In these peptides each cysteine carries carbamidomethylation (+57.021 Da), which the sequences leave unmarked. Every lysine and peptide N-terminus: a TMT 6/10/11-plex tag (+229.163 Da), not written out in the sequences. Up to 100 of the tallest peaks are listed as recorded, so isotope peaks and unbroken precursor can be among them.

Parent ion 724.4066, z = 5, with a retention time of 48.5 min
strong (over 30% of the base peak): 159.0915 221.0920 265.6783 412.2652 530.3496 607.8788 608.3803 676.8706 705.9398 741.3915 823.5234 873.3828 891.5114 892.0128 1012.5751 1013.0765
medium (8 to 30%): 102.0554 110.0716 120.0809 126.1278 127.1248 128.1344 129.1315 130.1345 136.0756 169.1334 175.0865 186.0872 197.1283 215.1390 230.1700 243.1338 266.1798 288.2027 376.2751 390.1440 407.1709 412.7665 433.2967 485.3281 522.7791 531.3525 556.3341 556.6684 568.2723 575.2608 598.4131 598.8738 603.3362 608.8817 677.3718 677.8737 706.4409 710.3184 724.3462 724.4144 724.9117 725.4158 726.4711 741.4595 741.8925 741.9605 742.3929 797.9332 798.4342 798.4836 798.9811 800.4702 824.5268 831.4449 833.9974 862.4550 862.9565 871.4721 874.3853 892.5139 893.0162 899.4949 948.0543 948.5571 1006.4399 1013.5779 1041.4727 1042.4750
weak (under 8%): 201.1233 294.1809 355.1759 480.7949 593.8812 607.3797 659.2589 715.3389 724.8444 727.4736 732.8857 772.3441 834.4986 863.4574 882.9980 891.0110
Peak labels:
- 376.2751: y1
- 433.2967: y2
- 530.3496: y3
- 265.6783: y3^2
- 726.4711: y5
- 823.5234: y6
- 412.2652: y6^2
- 480.7949: y7^2
- 603.3362: y9^2
- 676.8706: y10^2
- 741.3915: y11^2
- 797.9332: y12^2
- 862.4550: y13^2
- 485.3281: b3
- 598.4131: b4
- 800.4702: b6
- 607.8788: b8^2
- 705.9398: b10^2
- 741.4595: b11^2
- 798.4836: b12^2
- 833.9974: b13^2
- 891.5114: b14^2
- 948.0543: b15^2
- 1012.5751: b16^2
- 732.8857: y11-NH3^2
- 598.8738: b8-H2O^2
- 882.9980: b14-NH3^2
- 169.1334: PV-CO internal
- 186.0872: AN internal
- 197.1283: PV internal
- 201.1233: LS internal
- 215.1390: LE-CO internal
- 243.1338: LE internal
- 294.1809: PPV internal
- 568.2723: PVANAD internal
- 102.0554: imm. E
- 110.0716: imm. H
- 120.0809: imm. F
- 230.1700: cleaved tag
- 126.1278: reporter
- 127.1248: reporter
- 128.1344: reporter
- 129.1315: reporter
- 130.1345: reporter
- 266.1798: y3^2 M+1
- 412.7665: y6^2 M+1
- 531.3525: y3 M+1
- 608.3803: b8^2 M+1
- 608.8817: b8^2 M+2
- 677.3718: y10^2 M+1
- 677.8737: y10^2 M+2
- 706.4409: b10^2 M+1
- 727.4736: y5 M+1
- 741.8925: y11^2 M+1
- 741.9605: b11^2 M+1
- 742.3929: y11^2 M+2
- 798.4342: y12^2 M+1
- 798.9811: b12^2 M+1
- 824.5268: y6 M+1
- 834.4986: b13^2 M+1
- 862.9565: y13^2 M+1
- 863.4574: y13^2 M+2
- 892.0128: b14^2 M+1
- 892.5139: b14^2 M+2
- 893.0162: b14^2 M+3
- 948.5571: b15^2 M+1
- 1013.0765: b16^2 M+1
- 1013.5779: b16^2 M+2
Ranked matches:
- GVVLSDGKPVANADLEIEFMNHPPVPGK	0.99
Mods: only the fixed ones
Elemental formula: C155[13C]12H268N37[15N]3O46S
Backbone bonds with an ion: 20 of 27
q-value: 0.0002
From protein: DUF4198 domain-containing protein (DQK91_18590, A0A6P1ZCS2)
Position in protein: 175-202
Protein's organism: Oceanidesulfovibrio marinus
Precursor neutral mass: 3616.997 Da
Order taken from the database: G1-V3, S5-D6, G7-K8, P9-V10, M20-N21, P24-V25

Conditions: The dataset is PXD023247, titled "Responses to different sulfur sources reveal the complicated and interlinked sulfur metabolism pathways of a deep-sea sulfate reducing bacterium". This sample is of Oceanidesulfovibrio marinus origin. Recorded for this sample: run type: fraction series; strain: CS1; material: cells. Digestion was done with trypsin. For these measurements the instrument was Q Exactive Plus and fragmentation was done by HCD.